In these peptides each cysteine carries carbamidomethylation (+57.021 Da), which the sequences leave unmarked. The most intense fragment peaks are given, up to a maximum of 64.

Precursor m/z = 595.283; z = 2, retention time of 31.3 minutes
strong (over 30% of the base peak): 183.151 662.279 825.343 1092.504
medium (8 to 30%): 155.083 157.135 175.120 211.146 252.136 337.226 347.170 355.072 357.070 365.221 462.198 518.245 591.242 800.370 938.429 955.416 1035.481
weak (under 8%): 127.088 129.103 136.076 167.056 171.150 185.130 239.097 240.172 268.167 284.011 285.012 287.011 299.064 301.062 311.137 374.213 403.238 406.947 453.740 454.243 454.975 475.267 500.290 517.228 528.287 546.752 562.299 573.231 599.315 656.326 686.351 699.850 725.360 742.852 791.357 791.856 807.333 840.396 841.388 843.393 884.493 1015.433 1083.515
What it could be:
1. PGPIYAEDGDR (almost certain, 99%)
Mods: none | Formula: C51H76N14O19 | Intensity explained: 72% | Bonds covered: 9 of 10 | Taxon: Homo sapiens | Precursor neutral mass: 1188.551 Da
Assignments: 127.088 = a2, 136.076 = immonium Y, 155.083 = b2, 175.120 = y1, 183.151 = internal PI-CO, 211.146 = internal PI, 252.136 = b3, 268.167 = internal GPI, 337.226 = a4, 347.170 = y3, 365.221 = b4, 374.213 = internal PIY, 462.198 = y4, 500.290 = a5, 518.245 = y9²⁺, 528.287 = b5, 546.752 = y10²⁺, 573.231 = y5-H2O, 591.242 = y5, 662.279 = y6, 807.333 = y7-H2O, 825.343 = y7, 843.393 = b8, 938.429 = y8, 1035.481 = y9, 1092.504 = y10

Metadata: The sample originates from Homo sapiens. Digestion enzyme: trypsin. The fragmentation method was HCD.